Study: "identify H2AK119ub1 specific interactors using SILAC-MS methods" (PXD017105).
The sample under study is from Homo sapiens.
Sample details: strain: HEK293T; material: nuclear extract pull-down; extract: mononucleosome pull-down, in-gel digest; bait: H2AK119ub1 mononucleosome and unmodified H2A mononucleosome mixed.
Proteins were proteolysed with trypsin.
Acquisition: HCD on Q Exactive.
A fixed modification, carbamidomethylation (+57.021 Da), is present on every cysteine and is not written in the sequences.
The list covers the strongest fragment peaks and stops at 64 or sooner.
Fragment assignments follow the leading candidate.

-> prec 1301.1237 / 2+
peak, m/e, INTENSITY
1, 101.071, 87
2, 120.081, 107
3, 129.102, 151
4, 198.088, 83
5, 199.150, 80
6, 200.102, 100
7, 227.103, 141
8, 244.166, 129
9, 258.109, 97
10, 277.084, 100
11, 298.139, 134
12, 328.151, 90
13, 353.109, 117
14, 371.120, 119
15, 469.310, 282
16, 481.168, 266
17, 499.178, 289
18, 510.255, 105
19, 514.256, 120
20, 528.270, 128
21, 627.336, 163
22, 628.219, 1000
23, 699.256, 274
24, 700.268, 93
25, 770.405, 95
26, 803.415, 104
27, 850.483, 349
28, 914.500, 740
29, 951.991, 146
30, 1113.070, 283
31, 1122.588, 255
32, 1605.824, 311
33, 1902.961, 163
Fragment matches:
  244.166 y(2)
  469.310 y(4)
  850.483 y(7)
  1902.961 y(17)
  951.991 y(17)++
  371.120 b(4)
  499.178 b(5)
  628.219 b(6)
  699.256 b(7)
  129.102 y(1)-H2O
  353.109 b(4)-H2O
  481.168 b(5)-H2O
  227.103 int. PE
  258.109 int. QE
  298.139 int. EAP
  627.336 int. PLSSEL
  101.071 Imm-Q
  120.081 Imm-F
Candidates, best first:
1. (-17.03)-QDGSQEAPEAPLSSELEPFHPKPK [probable, 90%]
Monoisotopic mass: 2600.2395 Da | Matched intensity: 60% | Backbone bonds with an ion: 7 of 23 | Species: Homo sapiens